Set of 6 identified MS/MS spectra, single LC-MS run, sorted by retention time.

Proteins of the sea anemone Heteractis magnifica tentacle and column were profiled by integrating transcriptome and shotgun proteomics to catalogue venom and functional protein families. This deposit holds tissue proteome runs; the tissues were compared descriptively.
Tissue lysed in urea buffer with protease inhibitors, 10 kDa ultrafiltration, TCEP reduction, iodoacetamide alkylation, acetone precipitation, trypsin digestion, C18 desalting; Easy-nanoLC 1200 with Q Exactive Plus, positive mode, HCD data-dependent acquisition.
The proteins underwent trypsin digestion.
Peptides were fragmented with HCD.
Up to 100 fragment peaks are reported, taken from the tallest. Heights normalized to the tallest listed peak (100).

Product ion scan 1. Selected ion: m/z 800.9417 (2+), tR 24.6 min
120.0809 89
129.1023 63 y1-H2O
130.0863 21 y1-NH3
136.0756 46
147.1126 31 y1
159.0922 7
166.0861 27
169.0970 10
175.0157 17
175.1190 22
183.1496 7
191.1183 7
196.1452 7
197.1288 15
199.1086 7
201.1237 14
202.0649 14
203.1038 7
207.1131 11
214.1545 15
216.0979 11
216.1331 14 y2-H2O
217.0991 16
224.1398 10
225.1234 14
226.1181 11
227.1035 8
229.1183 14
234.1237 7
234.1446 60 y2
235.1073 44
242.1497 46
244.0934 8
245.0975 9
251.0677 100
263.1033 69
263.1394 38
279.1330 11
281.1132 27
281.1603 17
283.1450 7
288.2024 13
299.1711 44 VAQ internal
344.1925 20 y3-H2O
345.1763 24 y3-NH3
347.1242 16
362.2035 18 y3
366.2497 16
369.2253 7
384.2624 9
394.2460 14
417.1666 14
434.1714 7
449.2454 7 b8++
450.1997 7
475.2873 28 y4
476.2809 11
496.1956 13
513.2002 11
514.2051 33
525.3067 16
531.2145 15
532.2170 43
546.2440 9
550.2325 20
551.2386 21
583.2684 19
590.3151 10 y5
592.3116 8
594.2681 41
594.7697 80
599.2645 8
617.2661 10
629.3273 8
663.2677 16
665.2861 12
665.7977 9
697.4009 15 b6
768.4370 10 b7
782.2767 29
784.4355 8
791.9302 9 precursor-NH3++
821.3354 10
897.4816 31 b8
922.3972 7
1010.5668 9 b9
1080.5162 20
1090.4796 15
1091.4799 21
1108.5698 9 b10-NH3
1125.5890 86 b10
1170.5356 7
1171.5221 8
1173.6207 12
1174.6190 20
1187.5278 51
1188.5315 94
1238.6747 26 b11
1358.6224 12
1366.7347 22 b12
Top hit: RVAQLEAEIDIQSK picked at isotope +1 (99%)
Formula: C68H118N20O24 | Order not fixed by the main ion series: R1-E6

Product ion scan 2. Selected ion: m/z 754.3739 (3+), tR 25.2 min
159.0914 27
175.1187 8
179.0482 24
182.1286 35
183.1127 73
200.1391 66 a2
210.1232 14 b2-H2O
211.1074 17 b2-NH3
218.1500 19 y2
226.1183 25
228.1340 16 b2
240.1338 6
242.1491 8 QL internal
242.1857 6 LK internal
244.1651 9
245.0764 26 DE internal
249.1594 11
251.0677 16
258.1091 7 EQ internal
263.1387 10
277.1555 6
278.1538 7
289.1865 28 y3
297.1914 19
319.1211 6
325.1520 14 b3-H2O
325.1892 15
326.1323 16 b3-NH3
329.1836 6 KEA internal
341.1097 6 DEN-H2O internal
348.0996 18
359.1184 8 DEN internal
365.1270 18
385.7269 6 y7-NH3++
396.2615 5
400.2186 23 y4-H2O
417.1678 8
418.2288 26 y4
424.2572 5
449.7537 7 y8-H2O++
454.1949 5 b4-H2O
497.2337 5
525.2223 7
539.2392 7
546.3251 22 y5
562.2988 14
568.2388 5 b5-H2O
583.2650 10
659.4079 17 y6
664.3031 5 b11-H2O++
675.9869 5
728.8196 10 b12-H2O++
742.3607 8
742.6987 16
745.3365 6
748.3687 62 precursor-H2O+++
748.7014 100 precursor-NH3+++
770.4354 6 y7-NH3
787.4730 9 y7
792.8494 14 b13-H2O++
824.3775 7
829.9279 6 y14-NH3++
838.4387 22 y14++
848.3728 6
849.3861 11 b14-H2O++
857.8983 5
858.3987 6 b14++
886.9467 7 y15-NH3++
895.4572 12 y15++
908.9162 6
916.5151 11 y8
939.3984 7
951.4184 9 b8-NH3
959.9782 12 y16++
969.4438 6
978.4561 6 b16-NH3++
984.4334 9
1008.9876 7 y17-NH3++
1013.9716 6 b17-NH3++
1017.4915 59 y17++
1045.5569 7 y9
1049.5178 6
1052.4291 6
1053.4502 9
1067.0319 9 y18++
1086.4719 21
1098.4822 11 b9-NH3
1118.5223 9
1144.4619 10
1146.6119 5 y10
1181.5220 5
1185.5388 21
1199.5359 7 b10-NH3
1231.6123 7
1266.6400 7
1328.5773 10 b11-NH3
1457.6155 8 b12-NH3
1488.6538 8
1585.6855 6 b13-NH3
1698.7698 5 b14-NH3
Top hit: QVDENPRQ(+0.98)FTEEQLKEAAK (95%)
Formula: C96H153N27O36 | Order not fixed by the main ion series: P6-F9, A18-K19

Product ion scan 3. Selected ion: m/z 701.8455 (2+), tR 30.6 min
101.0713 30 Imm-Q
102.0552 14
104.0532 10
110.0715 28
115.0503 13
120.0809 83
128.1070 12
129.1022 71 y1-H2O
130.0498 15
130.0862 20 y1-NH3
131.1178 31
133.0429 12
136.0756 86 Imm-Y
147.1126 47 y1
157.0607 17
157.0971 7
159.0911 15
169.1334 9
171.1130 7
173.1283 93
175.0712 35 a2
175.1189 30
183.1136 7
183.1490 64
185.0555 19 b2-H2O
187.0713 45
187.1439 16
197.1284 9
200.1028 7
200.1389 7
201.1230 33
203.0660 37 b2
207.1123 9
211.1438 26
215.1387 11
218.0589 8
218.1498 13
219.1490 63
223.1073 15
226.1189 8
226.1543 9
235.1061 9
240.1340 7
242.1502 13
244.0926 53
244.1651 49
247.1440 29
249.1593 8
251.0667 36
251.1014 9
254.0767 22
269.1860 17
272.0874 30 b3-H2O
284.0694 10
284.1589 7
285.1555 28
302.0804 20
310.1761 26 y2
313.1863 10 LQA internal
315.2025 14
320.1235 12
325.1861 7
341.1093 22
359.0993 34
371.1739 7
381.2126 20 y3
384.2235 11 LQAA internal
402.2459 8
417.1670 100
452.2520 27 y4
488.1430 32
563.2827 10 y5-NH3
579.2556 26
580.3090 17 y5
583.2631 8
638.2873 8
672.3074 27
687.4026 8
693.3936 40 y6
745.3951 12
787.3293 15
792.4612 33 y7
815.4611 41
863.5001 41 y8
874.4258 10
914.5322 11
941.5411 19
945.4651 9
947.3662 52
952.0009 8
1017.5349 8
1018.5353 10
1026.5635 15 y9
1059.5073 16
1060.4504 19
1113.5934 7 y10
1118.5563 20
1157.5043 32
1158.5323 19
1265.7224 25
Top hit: DSSSYAVLQAAYK (99%)
Formula: C62H95N15O22 | Order not fixed by the main ion series: D1-S2

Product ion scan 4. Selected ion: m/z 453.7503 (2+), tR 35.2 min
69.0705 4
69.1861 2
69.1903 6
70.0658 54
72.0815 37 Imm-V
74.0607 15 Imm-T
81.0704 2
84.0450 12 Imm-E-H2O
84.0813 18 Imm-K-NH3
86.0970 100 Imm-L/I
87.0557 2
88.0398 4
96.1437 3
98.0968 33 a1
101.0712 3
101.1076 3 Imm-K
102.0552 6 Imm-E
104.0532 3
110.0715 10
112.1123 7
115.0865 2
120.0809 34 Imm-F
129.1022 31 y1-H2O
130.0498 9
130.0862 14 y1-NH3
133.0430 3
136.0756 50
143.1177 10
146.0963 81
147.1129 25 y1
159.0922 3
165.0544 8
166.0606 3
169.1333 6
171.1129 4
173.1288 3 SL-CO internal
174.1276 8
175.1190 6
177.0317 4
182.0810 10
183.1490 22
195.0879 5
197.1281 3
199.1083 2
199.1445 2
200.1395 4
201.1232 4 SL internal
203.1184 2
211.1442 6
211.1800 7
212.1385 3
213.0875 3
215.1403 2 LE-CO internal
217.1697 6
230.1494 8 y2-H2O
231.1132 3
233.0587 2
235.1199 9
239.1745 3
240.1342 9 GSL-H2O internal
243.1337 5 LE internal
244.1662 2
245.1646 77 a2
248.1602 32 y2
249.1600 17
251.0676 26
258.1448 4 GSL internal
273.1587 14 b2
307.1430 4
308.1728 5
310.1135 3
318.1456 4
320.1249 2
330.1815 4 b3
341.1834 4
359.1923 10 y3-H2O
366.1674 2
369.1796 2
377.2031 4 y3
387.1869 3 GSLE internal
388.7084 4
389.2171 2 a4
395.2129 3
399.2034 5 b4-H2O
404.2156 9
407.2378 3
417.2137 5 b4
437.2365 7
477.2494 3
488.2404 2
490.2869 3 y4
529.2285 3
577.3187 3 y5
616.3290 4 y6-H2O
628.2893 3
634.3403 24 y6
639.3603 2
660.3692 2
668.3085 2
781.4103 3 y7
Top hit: (+26.02)-VFGSLETK (90%)
Order not fixed by the main ion series: none

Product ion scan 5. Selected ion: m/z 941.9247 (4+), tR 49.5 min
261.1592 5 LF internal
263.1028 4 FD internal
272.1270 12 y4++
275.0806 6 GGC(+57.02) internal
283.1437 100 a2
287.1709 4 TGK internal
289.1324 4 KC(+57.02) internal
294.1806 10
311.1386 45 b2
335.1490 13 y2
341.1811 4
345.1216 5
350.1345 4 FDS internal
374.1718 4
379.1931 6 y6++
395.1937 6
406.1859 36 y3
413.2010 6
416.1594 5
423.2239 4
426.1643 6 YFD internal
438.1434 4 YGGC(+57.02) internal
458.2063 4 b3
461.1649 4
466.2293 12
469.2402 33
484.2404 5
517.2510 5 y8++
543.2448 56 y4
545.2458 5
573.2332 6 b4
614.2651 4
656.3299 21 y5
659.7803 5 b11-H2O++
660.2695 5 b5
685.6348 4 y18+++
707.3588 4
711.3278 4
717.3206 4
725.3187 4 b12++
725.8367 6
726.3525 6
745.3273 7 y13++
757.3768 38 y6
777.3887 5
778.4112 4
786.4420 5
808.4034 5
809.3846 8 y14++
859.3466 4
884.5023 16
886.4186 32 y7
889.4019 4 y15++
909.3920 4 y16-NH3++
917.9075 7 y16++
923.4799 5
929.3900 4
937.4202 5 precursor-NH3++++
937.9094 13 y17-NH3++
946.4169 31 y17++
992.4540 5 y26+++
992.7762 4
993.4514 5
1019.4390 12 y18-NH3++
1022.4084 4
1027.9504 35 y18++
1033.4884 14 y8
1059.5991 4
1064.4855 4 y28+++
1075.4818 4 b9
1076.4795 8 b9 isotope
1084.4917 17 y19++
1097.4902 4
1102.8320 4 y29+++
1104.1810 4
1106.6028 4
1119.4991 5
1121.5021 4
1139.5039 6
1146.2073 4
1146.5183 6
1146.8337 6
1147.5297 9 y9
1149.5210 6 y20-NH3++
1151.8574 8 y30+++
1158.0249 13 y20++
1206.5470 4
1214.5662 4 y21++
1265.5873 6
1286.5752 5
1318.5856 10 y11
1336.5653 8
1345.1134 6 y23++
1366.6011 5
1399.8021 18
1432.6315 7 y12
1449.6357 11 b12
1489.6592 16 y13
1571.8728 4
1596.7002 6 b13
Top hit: FYFDSETGKC(+57.02)TLFLYGGC(+57.02)KGNGNNFETLHAC(+57.02)R picked at isotope +1 (99%)
Formula: C165H239N45O51S3 | Order not fixed by the main ion series: F1-Y2, T7-K9, C10-T11, G22-N23, C31-R32

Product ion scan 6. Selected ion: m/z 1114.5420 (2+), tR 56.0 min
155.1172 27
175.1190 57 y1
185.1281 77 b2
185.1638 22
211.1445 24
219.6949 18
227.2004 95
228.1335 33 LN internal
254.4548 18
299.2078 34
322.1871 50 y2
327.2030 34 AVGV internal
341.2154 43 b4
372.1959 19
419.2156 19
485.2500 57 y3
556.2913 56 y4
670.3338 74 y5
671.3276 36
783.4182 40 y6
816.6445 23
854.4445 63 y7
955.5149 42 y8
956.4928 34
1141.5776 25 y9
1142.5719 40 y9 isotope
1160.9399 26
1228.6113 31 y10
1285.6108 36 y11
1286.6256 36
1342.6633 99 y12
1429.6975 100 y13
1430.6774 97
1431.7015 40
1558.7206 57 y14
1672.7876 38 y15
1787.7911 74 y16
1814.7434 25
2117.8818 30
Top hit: IAVGVDNESGGSWTALNAYFR picked at isotope +1 (99%)
Formula: C99H147N27O32 | Order not fixed by the main ion series: I1-A2, V3-G4